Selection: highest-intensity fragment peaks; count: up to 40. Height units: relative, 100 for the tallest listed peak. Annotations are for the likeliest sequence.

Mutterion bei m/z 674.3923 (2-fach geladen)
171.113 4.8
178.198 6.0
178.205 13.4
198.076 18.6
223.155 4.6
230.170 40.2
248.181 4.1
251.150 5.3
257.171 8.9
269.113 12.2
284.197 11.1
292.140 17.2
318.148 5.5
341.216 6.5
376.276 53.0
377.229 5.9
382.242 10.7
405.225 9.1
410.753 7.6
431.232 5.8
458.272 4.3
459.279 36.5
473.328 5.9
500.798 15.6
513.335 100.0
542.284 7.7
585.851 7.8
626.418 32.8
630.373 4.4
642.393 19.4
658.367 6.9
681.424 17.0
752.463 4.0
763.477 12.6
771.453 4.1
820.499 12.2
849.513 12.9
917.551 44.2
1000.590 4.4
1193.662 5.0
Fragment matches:
ion	m/z
y1+ +K(+229.16)	376.276
y2+ +H	513.335
y3+ +I	626.418
y4+ +H	763.477
y5+ +G	820.499
y5++	410.753
y6+ +P	917.551
y6++	459.279
b2+ +IG	171.113
b3+ +I	284.197
b4+ +M(+15.99)	431.232
y7-CH4SO+	1000.590
b7-CH4SO+	658.367
b8-CH4SO+	771.453
precursor-CH4SO++	642.393
HI-CO internal	223.155
HI internal	251.150
PGH internal	292.140
GIM(+15.99) internal	318.148
PGHI internal	405.225
PGHIH internal	542.284
cleaved tag	230.170
Potential peptides: {"IGIM(+15.99)PGHIHK(+229.16)": 0.99}
PTMs: oxidation on M4 and a TMT 6/10/11-plex tag on K10
Precursor mass error: +0.4 ppm
Matched intensity: 73%
Bond coverage: 8 of 9
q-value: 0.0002

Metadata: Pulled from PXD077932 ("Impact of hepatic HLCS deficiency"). Species: Mus musculus. The sample: run type: fraction series; material: liver; genotype: Hlcs floxed; time: 24 h fasted; tmt mix: eGFP-injected control and iCre-injected Hlcs liver knockout; fraction: 13. For digestion, trypsin was used. Instrument used: Orbitrap Fusion Lumos. Fragmentation used: HCD.